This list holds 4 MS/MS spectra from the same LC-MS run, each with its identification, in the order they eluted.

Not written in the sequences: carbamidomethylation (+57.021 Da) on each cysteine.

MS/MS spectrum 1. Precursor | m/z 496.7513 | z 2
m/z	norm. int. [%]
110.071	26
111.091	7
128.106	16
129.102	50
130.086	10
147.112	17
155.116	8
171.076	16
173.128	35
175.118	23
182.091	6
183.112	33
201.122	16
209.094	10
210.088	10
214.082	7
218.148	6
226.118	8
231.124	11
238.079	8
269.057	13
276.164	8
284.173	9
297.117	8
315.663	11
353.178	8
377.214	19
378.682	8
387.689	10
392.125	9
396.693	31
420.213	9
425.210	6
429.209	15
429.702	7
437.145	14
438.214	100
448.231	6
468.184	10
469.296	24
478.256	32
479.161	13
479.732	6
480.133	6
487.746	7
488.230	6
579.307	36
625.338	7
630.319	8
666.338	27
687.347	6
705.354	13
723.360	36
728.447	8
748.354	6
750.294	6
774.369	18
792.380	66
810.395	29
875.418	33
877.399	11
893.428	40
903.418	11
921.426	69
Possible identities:
* VTS[-18.0106]GSTTTTR | high, 85%
* none of these | very low, 15%
Precursor mass error: -5.4 ppm | Protein's organism: Homo sapiens
Annotation: [(171.076, "int. TS[-18.0106]"), (173.128, "a2+"), (175.118, "y1+"), (183.112, "b2-H2O+"), (201.122, "b2+"), (214.082, "int. S[-18.0106]GS"), (276.164, "y2+"), (353.178, "y7-H2O++"), (377.214, "y3+"), (387.689, "y8-H2O++"), (396.693, "y8++"), (438.214, "y9-H2O++"), (478.256, "y4+"), (487.746, "parent-H2O++"), (579.307, "y5+"), (666.338, "y6+"), (705.354, "y7-H2O+"), (723.360, "y7+"), (774.369, "y8-H2O+"), (792.380, "y8+"), (875.418, "y9-H2O+"), (893.428, "y9+")]

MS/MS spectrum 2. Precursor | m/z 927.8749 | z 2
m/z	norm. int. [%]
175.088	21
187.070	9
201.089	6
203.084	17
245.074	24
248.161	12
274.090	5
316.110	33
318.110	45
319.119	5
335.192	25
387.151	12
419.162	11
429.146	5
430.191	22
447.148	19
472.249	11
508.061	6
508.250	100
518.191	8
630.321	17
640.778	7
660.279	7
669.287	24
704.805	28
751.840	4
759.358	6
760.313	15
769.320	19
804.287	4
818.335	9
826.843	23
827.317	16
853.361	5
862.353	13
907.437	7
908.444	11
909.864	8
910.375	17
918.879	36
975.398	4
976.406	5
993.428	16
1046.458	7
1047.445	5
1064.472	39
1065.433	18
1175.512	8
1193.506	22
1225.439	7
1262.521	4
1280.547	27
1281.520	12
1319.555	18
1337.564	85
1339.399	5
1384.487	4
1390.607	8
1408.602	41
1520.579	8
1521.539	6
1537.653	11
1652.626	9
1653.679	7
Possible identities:
* MADEAGSEAD[-18.0106]HEGTHSTK | high, 85%
* none of these | very low, 15%
Precursor mass error: -7.2 ppm | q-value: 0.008 | Protein's organism: Homo sapiens
Annotation: [(175.088, "a2+"), (187.070, "int. AD"), (203.084, "b2+"), (245.074, "int. DE"), (248.161, "y2+"), (316.110, "int. ADE"), (318.110, "b3+"), (335.192, "y3+"), (387.151, "int. ADEA"), (429.146, "b4-H2O+"), (447.148, "b4+"), (472.249, "y4+"), (518.191, "b5+"), (630.321, "y6+"), (640.778, "y12++"), (660.279, "y13-H2O++"), (669.287, "y13++"), (704.805, "y14++"), (759.358, "y7+"), (760.313, "y15-H2O++"), (769.320, "y15++"), (818.335, "y16-NH3++"), (826.843, "y16++"), (853.361, "y17-H2O++"), (862.353, "y17++"), (918.879, "parent-H2O++"), (976.406, "y9-NH3+"), (993.428, "y9+"), (1046.458, "y10-H2O+"), (1047.445, "y10-NH3+"), (1064.472, "y10+"), (1175.512, "y11-H2O+"), (1193.506, "y11+"), (1225.439, "b12+"), (1262.521, "y12-H2O+"), (1280.547, "y12+"), (1319.555, "y13-H2O+"), (1337.564, "y13+"), (1390.607, "y14-H2O+"), (1408.602, "y14+"), (1520.579, "b15+"), (1537.653, "y15+")]

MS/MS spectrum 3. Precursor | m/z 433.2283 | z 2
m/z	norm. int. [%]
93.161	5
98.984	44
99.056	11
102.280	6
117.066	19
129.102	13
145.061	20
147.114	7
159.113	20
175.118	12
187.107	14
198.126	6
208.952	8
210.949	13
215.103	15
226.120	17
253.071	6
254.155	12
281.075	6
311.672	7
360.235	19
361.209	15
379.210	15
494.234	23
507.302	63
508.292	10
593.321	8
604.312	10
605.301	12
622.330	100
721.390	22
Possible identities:
* GSVDFGRK | very high, 99%
Precursor mass error: -3.8 ppm | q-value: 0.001 | Protein's organism: Homo sapiens
Annotation: [(117.066, "a2+"), (129.102, "y1-H2O+"), (145.061, "b2+"), (147.114, "y1+"), (159.113, "int. SV-CO"), (187.107, "int. SV"), (215.103, "int. VD"), (226.120, "b3-H2O+"), (254.155, "y4++"), (311.672, "y5++"), (360.235, "y3+"), (361.209, "y6++"), (507.302, "y4+"), (604.312, "y5-H2O+"), (605.301, "y5-NH3+"), (622.330, "y5+"), (721.390, "y6+")]

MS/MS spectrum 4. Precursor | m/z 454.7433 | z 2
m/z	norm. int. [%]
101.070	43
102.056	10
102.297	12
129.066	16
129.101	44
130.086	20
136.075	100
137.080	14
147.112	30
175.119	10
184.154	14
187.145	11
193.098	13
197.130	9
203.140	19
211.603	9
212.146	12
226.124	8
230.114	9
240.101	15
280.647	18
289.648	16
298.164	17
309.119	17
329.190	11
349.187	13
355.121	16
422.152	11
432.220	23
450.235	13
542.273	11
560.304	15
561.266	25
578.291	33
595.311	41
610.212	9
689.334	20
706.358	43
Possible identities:
* KGYTQQLA | high, 90%
Precursor mass error: -4.7 ppm | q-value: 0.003
Annotation: [(101.070, "Q immonium"), (136.075, "Y immonium"), (137.080, "Y immonium isotope"), (203.140, "y2+"), (230.114, "int. TQ"), (280.647, "b5-H2O++"), (289.648, "b5++"), (349.187, "b3+"), (432.220, "b4-H2O+"), (450.235, "b4+"), (560.304, "y5+"), (561.266, "b5-NH3+"), (578.291, "b5+"), (689.334, "b6-NH3+"), (706.358, "b6+")]

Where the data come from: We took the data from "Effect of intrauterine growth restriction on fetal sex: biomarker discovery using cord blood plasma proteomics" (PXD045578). Material from Homo sapiens was analysed. The study compares cord blood plasma proteomes of neonates with intrauterine growth restriction (IUGR) against appropriate-for-gestational-age (AGA) neonates. It looks for protein changes and cardiometabolic risk markers. Recorded for this sample: material: cord blood plasma. Enzyme used for proteolysis: trypsin. Instrument: Orbitrap Fusion Lumos (fragmentation by HCD).